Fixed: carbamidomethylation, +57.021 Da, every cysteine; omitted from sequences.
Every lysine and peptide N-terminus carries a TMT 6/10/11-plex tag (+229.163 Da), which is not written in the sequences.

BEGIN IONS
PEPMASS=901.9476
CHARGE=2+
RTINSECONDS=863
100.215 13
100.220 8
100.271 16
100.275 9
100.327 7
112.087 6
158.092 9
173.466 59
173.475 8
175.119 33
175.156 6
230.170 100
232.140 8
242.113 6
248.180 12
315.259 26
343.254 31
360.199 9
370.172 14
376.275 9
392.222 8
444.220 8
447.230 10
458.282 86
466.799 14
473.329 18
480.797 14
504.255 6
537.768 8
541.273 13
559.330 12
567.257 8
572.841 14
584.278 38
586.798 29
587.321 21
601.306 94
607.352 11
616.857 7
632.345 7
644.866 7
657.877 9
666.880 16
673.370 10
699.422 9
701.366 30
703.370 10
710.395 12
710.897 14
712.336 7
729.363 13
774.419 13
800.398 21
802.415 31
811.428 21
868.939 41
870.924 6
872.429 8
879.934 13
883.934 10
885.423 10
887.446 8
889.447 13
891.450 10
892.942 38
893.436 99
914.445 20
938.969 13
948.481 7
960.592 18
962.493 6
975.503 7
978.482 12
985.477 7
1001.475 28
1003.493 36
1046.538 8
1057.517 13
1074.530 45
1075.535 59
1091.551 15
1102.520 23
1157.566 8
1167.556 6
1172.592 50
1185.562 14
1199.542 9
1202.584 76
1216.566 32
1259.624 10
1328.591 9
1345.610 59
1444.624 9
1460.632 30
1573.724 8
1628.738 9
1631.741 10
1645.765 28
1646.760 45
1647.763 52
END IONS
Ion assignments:
- 175.119: y1+ +R
- 232.140: y2+ +G
- 360.199: y3+ +Q
- 447.230: y4+ +S
- 504.255: y5+ +G
- 601.306: y6+ +P
- 729.363: y7+ +Q
- 800.398: y8+ +A
- 914.445: y9+ +N
- 1001.475: y10+ +S
- 1102.520: y11+ +T
- 1216.566: y12+ +N
- 1345.610: y13+ +E
- 1460.632: y14+ +D
- 343.254: b1+ +L
- 458.282: b2+ +D
- 587.321: b3+ +E
- 701.366: b4+ +N
- 802.415: b5+ +T
- 889.447: b6+ +S
- 1003.493: b7+ +N
- 1074.530: b8+ +A
- 1202.584: b9+ +Q
- 158.092: y1-NH3+
- 584.278: y6-NH3+
- 712.336: y7-NH3+
- 1199.542: y12-NH3+
- 1328.591: y13-NH3+
- 985.477: b7-H2O+
- 1185.562: b9-NH3+
- 315.259: a1+
- 559.330: a3+
- 673.370: a4+
- 774.419: a5+
- 892.942: precursor-H2O++
- 893.436: precursor-NH3++
- 242.113: int PGS
- 370.172: int QPGS
- 112.087: Imm-R-NH3
- 230.170: whole tag
- 1075.535: b8+ M+1
Best hit: LDENTSNAQPGSQGR, 99%
Formula: C69[13C]4H120N23[15N]O29
Calculated mass: 1801.8758 Da
Backbone bonds with an ion: 14 of 14
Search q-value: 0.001
Source protein: Dedicator of cytokinesis protein 1 (CTHT_0015580, G0S212)
Position in protein: 739-753

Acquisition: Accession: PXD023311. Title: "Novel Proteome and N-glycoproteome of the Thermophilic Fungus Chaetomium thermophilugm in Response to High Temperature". Sample species: Thermochaetoides thermophila. Experimental condition: strain: CGMCC 3.17990; material: mycelium; medium: CCM medium; time: 3 days growth; temperature: 30, 50 and 55 °C mixed in one TMT set; fraction: 2. Peptides were produced with trypsin as the protease. Instrument: Q Exactive Plus; fragmentation: HCD.